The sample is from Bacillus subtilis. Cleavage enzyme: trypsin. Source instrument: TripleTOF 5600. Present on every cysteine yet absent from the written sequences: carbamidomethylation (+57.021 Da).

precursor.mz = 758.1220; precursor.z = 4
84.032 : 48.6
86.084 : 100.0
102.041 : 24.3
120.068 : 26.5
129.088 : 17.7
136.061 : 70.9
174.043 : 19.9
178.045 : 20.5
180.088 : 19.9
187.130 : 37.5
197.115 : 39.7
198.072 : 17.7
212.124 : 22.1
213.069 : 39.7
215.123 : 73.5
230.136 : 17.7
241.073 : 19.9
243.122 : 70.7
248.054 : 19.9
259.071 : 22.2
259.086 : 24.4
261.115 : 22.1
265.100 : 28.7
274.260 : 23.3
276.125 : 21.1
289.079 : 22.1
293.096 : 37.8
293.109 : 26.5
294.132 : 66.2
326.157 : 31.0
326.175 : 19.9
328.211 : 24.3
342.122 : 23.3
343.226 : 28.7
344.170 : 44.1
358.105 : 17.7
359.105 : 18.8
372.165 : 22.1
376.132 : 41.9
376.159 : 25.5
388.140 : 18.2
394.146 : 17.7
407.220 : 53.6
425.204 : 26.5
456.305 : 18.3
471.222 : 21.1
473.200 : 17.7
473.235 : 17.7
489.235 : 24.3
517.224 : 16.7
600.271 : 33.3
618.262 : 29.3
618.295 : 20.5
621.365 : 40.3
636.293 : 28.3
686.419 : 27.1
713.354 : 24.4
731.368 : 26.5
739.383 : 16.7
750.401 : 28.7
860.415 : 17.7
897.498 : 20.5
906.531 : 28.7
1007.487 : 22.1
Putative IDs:
- EIYETLEEIADSCQSVANNLETIIM[Oxidation]K (prob. 60%)
Peak assignments:
  517.224 b4-18
  621.365 y5
  636.293 b5
  731.368 b6-18
  750.401 y6
  860.415 b7-18